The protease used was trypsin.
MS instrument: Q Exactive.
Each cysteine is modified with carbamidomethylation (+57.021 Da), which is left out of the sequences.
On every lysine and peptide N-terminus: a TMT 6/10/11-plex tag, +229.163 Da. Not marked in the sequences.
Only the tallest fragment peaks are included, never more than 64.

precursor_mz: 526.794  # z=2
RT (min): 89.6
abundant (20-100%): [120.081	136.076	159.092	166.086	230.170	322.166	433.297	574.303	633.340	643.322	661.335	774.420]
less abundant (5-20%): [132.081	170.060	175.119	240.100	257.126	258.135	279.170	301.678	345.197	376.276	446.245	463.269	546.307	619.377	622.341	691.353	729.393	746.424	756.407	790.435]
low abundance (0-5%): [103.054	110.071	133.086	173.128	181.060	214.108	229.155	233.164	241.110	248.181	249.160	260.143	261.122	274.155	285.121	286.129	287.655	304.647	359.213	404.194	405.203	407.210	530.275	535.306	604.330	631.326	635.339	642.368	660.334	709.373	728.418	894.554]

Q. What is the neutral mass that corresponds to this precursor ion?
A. Multiplying (m/z − 1.00728) by 2 gives a neutral mass of 1051.573 Da.

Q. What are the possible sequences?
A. DTQSIIF (98%)

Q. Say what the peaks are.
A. {"y1": 166.09, "y2": 279.17, "b1": 345.20, "b2": 446.25, "b3": 574.30, "b4": 661.34, "b5": 774.42, "b4-H2O": 643.32, "b5-H2O": 756.41, "a3": 546.31, "a4": 633.34, "a5": 746.42, "imm. F": 120.08, "tag ion": 230.17}

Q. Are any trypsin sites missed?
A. No missed sites.

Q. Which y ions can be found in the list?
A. y1 and y2.

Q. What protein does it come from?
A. Serpin A3-1 (SERPINA3-1, Q9TTE1), residues 395 to 401 (other genes whose proteins hold it: 8).

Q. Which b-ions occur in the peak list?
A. b1, b2, b3, b4 and b5.